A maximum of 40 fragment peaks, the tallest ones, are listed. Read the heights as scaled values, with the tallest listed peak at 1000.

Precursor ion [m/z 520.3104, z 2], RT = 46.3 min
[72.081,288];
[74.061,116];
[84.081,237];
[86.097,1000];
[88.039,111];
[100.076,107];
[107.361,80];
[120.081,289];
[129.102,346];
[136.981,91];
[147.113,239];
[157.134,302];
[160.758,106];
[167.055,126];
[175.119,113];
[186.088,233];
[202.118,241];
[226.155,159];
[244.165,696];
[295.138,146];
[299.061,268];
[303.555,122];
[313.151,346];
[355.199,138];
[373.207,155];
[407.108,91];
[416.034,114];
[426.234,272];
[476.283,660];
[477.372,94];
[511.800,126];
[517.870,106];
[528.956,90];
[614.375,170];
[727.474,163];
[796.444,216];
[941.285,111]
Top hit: SQPLIPEKK
How sure: 80%
Also possible: other, 20%
Measured neutral mass: 1038.606 Da
Labelled peaks:
| m/z | ion |
|---|---|
| 147.113 | y1 |
| 727.474 | y6 |
| 313.151 | b3 |
| 426.234 | b4 |
| 129.102 | y1-18 |
| 295.138 | b3-18 |
| 511.800 | prec-17^2 |
| 355.199 | int. PEK |
| 84.081 | Imm-K-17 |
| 86.097 | Imm-L/I |

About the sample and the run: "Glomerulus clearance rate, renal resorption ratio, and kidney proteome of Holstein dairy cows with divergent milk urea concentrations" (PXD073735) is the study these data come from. Origin (species): Bos taurus. Sample details: strain: German Holstein; material: kidney cortex and medulla; medium: total mixed ration, 15% crude protein. Cleaved with trypsin. Source instrument: Q Exactive HF.